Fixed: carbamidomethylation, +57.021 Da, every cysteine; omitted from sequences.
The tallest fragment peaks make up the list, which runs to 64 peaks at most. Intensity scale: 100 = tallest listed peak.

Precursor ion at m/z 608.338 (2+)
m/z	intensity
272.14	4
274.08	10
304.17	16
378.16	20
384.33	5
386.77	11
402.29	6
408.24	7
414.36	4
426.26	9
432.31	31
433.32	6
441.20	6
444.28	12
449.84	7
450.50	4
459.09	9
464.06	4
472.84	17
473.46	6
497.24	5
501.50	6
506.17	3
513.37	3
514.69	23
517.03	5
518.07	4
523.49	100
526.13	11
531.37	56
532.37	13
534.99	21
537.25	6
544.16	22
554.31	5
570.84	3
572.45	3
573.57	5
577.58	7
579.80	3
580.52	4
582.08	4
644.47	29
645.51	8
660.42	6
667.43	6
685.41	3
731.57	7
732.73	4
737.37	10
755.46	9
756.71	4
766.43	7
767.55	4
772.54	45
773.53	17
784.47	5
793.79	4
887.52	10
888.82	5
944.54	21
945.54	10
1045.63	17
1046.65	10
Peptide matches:
1. GLTGDQIVKRE (confidence 0.99)
PTMs: none | Chemical formula: C51H90N16O18 | Matched intensity: 68% | Cleavages seen: 9 of 10 | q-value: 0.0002 | Organism: Schizosaccharomyces pombe | Order not shown by the fragments: G1-L2
What each peak is: 272.14 b(3), 304.17 y(2), 386.77 y(6)++, 414.36 y(3)-H2O, 426.26 b(5)-H2O, 432.31 y(3), 433.32 y(3) isotope, 444.28 b(5), 472.84 y(8)++, 513.37 y(4)-H2O, 523.49 y(9)++, 531.37 y(4), 532.37 y(4) isotope, 534.99 b(10)++, 554.31 b(6)-H2O, 572.45 b(6), 644.47 y(5), 645.51 y(5) isotope, 667.43 b(7)-H2O, 685.41 b(7), 755.46 y(6)-NH3, 766.43 b(8)-H2O, 772.54 y(6), 773.53 y(6) isotope, 784.47 b(8), 887.52 y(7), 944.54 y(8), 945.54 y(8) isotope, 1045.63 y(9), 1046.65 y(9) isotope

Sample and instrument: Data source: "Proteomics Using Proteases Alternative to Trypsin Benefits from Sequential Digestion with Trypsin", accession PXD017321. This one is from Schizosaccharomyces pombe OY26. The study compares proteases alternative to trypsin (elastase, AspN, GluC, chymotrypsin, proteinase K), alone or in sequential digestion with trypsin, for protein identification and sequence coverage in fission yeast whole cell lysates. The runs deposited here are replicate digests of one lysate with AspN or GluC. Experimental condition: strain: oy26; material: whole cell lysate; extract: in-gel digest with GluC. enzyme=Glu-C. Peptides were fragmented with CID and the spectra were recorded on LTQ Orbitrap Elite. The fragment scans are low resolution (about ±0.5 m/z).